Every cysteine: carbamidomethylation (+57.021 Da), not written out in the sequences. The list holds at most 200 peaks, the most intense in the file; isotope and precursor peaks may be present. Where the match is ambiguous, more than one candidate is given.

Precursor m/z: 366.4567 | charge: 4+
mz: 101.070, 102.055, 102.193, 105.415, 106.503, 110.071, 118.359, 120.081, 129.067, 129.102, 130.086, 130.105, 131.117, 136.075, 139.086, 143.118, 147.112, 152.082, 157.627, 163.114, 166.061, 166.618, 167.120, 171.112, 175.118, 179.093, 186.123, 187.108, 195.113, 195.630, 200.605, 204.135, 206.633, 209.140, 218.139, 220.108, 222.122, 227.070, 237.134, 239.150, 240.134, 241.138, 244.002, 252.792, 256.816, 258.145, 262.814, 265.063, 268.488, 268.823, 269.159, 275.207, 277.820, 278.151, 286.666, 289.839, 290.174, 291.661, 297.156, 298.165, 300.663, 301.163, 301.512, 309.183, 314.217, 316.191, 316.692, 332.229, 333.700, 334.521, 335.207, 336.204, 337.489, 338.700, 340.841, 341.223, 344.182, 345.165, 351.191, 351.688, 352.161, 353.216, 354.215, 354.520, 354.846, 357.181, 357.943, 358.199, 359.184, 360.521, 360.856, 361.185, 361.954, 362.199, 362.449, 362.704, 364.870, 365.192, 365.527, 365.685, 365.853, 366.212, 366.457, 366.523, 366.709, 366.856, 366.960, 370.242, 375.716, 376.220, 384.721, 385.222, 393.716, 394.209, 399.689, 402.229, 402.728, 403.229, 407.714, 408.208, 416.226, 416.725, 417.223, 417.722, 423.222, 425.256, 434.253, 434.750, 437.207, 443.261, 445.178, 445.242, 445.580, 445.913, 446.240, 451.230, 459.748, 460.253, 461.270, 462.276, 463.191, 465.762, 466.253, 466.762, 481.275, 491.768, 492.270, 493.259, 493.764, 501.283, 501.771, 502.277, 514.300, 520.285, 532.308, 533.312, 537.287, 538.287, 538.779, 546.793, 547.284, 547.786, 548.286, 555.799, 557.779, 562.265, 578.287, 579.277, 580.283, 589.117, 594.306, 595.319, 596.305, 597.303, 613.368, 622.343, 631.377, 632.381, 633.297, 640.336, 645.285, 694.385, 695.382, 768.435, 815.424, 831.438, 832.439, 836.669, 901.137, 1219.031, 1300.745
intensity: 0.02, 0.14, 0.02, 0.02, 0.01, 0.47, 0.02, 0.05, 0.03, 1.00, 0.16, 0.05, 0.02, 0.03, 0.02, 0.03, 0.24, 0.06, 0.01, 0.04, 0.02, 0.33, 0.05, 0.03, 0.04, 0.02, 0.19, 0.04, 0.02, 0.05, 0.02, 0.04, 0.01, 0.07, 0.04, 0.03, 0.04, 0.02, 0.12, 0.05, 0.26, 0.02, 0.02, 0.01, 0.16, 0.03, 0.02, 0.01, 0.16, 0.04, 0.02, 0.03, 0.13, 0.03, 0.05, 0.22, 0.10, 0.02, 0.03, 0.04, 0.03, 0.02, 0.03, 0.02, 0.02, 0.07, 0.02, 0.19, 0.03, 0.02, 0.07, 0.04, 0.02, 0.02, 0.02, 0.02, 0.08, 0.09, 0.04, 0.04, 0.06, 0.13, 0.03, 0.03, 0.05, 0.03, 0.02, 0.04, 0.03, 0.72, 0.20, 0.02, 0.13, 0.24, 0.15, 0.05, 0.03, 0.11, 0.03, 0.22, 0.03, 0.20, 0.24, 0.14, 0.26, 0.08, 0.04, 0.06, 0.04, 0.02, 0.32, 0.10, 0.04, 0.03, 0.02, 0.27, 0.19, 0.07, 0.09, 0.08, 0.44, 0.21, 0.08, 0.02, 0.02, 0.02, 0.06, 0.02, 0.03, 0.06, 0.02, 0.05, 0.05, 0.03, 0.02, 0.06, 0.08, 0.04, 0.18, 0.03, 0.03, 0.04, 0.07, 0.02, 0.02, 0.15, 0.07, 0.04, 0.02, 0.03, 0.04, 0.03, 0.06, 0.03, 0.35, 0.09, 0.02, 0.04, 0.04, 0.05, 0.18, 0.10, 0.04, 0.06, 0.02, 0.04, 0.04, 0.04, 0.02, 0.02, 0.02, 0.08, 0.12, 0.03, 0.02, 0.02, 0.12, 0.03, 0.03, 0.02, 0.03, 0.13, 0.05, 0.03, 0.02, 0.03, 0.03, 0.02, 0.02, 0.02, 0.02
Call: (-17.03)-QKLQDVHVAEGKK
Confidence: secure, 99%
Competing matches: none close
Modifications: cyclisation to pyroglutamate on the N-terminus | Elemental formula: C64H107N19O20 | Share of listed intensity explained: 57% | Cleavages seen: 11 of 12 | Precursor neutral mass: 1461.798 Da | Order not fixed by the main ion series: Q1-K2
Labelled peaks: 147.11 (y1), 275.21 (y2), 332.23 (y3), 166.62 (y3++), 461.27 (y4), 532.31 (y5), 631.38 (y6), 316.19 (y6++), 768.44 (y7), 384.72 (y7++), 256.82 (y7+++), 434.25 (y8++), 289.84 (y8+++), 491.77 (y9++), 555.80 (y10++), 240.13 (b2), 353.22 (b3), 481.28 (b4), 596.31 (b5), 466.25 (b8++), 501.77 (b9++), 129.10 (y1-H2O), 130.09 (y1-NH3), 314.22 (y3-H2O), 443.26 (y4-H2O), 514.30 (y5-H2O), 258.15 (y5-NH3++), 613.37 (y6-H2O), 375.72 (y7-H2O++), 546.79 (y10-H2O++), 547.28 (y10-NH3++), 222.12 (b2-H2O), 335.21 (b3-H2O), 578.29 (b5-H2O), 579.28 (b5-NH3), 407.71 (b7-H2O++), 408.21 (b7-NH3++), 493.26 (b9-NH3++), 557.78 (b10-NH3++), 361.95 (precursor-H2O++++), 362.20 (precursor-NH3++++), 366.46 (precursor++++), 143.12 (int VA-CO), 171.11 (int VA), 186.12 (int GK), 209.14 (int VH-CO), 237.13 (int VH), 336.20 (int VHV), 352.16 (int DVH), 370.24 (int KLQ), 451.23 (int DVHV), 101.07 (imm. Q), 102.06 (imm. E), 110.07 (imm. H), 130.11 (y1-H2O isotope), 167.12 (y3++ isotope), 241.14 (b2 isotope), 290.17 (y8+++ isotope), 316.69 (y6++ isotope), 362.45 (precursor-NH3++++ isotope), 362.70 (precursor-NH3++++ 2nd isotope), 366.71 (precursor++++ isotope), 366.96 (precursor++++ 2nd isotope), 376.22 (y7-H2O++ isotope), 385.22 (y7++ isotope), 462.28 (y4 isotope), 492.27 (y9++ isotope), 493.76 (b9-NH3++ isotope), 502.28 (b9++ isotope), 533.31 (y5 isotope), 547.79 (y10-NH3++ isotope), 548.29 (y10-NH3++ 2nd isotope), 580.28 (b5-NH3 isotope), 597.30 (b5 isotope), 632.38 (y6 isotope)

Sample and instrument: organism=Homo sapiens. The proteins had been digested by trypsin. The fragmentation method was HCD.